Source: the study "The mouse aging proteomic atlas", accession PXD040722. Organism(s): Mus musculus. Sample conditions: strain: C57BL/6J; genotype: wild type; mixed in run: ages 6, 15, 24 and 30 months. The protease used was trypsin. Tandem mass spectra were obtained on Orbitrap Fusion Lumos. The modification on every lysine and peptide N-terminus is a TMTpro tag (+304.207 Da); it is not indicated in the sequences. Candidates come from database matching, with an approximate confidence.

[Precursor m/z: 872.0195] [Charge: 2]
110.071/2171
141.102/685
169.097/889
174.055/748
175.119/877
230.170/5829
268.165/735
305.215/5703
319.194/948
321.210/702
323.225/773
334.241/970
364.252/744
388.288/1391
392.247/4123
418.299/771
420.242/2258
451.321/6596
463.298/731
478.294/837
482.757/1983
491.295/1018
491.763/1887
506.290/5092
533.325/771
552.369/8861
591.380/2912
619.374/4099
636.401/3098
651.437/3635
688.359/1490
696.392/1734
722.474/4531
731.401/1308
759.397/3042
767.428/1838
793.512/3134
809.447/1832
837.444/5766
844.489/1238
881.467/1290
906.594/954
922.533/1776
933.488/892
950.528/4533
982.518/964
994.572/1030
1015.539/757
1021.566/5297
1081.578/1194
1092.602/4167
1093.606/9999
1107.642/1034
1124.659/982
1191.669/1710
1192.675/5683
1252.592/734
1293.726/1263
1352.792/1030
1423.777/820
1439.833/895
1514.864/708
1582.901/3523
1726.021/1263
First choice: SNIW[+31.9898]LAAVTK (90%)
Modified residues: dioxidation on W4; Formula: C67[13C]14H133N15[15N]4O22; Calculated monoisotopic mass: 1742.0224 Da; Error: +1.2 ppm; Intensity explained: 52%; Backbone bonds with an ion: 9 of 9; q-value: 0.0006; Protein: AP-2 complex subunit mu (Ap2m1, P84091); Protein positions: 61-70
Fragment matches:
intact tag	305.215
a_1	364.252
b_1	392.247
y_1	451.321
a_2	478.294
b_2	506.290
y_2	552.369
a_3	591.380
b_3	619.374
y_3	651.437
y_4	722.474
y_5	793.512
a_4	809.447
b_4	837.444
y_6	906.594
a_5	922.533
b_5	950.528
b_6	1021.566
b_7	1092.602
y_7-NH3	1107.642
y_7	1124.659
b_8	1191.669